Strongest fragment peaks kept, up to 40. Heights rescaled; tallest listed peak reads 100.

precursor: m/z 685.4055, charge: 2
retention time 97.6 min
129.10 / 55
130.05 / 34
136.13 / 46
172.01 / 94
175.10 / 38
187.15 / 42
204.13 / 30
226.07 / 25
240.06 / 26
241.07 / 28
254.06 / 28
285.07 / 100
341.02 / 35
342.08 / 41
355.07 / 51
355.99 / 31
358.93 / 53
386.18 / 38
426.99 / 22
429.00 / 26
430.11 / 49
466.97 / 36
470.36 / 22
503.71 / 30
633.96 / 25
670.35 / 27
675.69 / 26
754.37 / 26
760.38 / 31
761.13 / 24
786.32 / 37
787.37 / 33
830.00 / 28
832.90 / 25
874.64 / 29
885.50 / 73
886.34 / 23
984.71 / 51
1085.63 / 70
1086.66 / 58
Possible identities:
* NGLTVVVQELLGK (confidence 0.99)
Share of listed intensity explained: 42%
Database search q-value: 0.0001
Order not fixed by the main ion series: N1-G2, V7-L11, G12-K13
Annotated peaks:
129.10 / 55 y1-H2O
130.05 / 34 unknown
136.13 / 46 unknown
172.01 / 94 b2
175.10 / 38 unknown
187.15 / 42 unknown
204.13 / 30 y2
226.07 / 25 unknown
240.06 / 26 unknown
241.07 / 28 unknown
254.06 / 28 unknown
285.07 / 100 b3
341.02 / 35 unknown
342.08 / 41 unknown
355.07 / 51 unknown
355.99 / 31 unknown
358.93 / 53 unknown
386.18 / 38 b4
426.99 / 22 unknown
429.00 / 26 unknown
430.11 / 49 unknown
466.97 / 36 unknown
470.36 / 22 unknown
503.71 / 30 unknown
633.96 / 25 unknown
670.35 / 27 y6-NH3
675.69 / 26 unknown
754.37 / 26 unknown
760.38 / 31 unknown
761.13 / 24 unknown
786.32 / 37 y7
787.37 / 33 unknown
830.00 / 28 unknown
832.90 / 25 unknown
874.64 / 29 unknown
885.50 / 73 y8
886.34 / 23 y8 iso1
984.71 / 51 y9
1085.63 / 70 y10
1086.66 / 58 y10 iso1

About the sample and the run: Organism(s): Xenopus laevis. Digestion protease: trypsin. Acquisition details: instrument Orbitrap Fusion, fragmentation HCD. Fragment tolerance: 0.5 m/z.